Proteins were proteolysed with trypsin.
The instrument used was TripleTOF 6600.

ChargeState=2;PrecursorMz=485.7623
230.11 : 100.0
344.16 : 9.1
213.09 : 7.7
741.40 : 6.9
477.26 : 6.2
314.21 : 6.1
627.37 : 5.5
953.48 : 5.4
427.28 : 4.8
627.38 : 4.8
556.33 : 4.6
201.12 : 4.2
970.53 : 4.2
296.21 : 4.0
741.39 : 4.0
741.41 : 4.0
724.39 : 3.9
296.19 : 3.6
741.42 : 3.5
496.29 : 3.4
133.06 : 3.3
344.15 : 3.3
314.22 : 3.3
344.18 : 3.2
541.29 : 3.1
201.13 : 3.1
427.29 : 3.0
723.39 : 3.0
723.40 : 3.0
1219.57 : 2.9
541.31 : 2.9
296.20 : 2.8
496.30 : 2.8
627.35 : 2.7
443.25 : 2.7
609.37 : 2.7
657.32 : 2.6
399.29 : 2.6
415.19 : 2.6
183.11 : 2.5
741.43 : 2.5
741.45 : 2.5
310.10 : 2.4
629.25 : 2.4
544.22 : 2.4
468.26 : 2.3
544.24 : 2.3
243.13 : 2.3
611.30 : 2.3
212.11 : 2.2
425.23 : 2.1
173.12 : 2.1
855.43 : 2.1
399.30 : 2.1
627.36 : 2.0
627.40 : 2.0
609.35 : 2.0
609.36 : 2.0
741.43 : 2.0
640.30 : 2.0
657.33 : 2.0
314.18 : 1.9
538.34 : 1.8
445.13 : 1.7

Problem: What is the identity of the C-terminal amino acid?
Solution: That is asparagine (N).

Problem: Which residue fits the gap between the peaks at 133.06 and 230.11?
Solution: Difference 97.05, in line with proline (P) (residue mass 97.05).

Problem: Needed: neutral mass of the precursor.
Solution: 969.510 Da, where the mass equals 2 times (m/z − 1.00728).

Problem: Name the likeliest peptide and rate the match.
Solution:
- LSILEANPN, 99%

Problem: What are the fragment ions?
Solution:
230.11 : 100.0 y2
344.16 : 9.1 none
213.09 : 7.7 y2-NH3
741.40 : 6.9 none
477.26 : 6.2 precursor-NH3^2
314.21 : 6.1 b3
627.37 : 5.5 b6
953.48 : 5.4 none
427.28 : 4.8 none
627.38 : 4.8 none
556.33 : 4.6 b5
201.12 : 4.2 b2
970.53 : 4.2 none
296.21 : 4.0 none
741.39 : 4.0 none
741.41 : 4.0 none
724.39 : 3.9 b7-NH3
296.19 : 3.6 none
741.42 : 3.5 b7
496.29 : 3.4 none
133.06 : 3.3 y1
344.15 : 3.3 y3
314.22 : 3.3 none
344.18 : 3.2 none
541.29 : 3.1 none
201.13 : 3.1 none
427.29 : 3.0 b4
723.39 : 3.0 none
723.40 : 3.0 b7-H2O
1219.57 : 2.9 none
541.31 : 2.9 none
296.20 : 2.8 b3-H2O
496.30 : 2.8 none
627.35 : 2.7 none
443.25 : 2.7 internal-SILE
609.37 : 2.7 none
657.32 : 2.6 y6
399.29 : 2.6 none
415.19 : 2.6 y4
183.11 : 2.5 b2-H2O
741.43 : 2.5 none
741.45 : 2.5 none
310.10 : 2.4 none
629.25 : 2.4 none
544.22 : 2.4 none
468.26 : 2.3 none
544.24 : 2.3 y5
243.13 : 2.3 none
611.30 : 2.3 none
212.11 : 2.2 none
425.23 : 2.1 none
173.12 : 2.1 none
855.43 : 2.1 none
399.30 : 2.1 a4
627.36 : 2.0 none
627.40 : 2.0 none
609.35 : 2.0 none
609.36 : 2.0 b6-H2O
741.43 : 2.0 none
640.30 : 2.0 y6-NH3
657.33 : 2.0 none
314.18 : 1.9 none
538.34 : 1.8 none
445.13 : 1.7 none

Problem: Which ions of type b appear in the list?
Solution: b2, b3, b4, b5, b6 and b7.

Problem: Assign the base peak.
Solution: m/z 230.11 = y2; the last 2 residues (PN), charge 1+.

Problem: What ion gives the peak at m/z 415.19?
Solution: Assignment for m/z 415.19: y4, i.e. the last 4 residues (ANPN), charge 1+.

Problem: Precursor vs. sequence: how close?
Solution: With a calculated m/z of 485.7638, the error comes to -3.2 ppm.